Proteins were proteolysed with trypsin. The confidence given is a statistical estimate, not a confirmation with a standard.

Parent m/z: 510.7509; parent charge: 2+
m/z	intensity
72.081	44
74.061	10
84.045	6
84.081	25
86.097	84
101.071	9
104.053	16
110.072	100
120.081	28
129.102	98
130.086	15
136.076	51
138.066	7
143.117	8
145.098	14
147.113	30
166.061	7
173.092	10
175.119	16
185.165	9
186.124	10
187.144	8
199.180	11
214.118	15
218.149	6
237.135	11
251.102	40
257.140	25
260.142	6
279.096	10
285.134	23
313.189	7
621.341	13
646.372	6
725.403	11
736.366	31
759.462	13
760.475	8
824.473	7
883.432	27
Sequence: HFDMTLTR (0.98)
Mods: none | Elemental formula: C44H69N13O13S | Mass error: +1.4 ppm | Share of listed intensity explained: 43% | Cleavages seen: 4 of 7 | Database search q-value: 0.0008 | Stretches of unproven order: M4-T7
Fragment annotation: y1 (175.119) | y5 (621.341) | y6 (736.366) | y7 (883.432) | b2 (285.134) | a2 (257.140) | T immonium (74.061) | L/I immonium (86.097) | M immonium (104.053) | H immonium (110.072) | F immonium (120.081)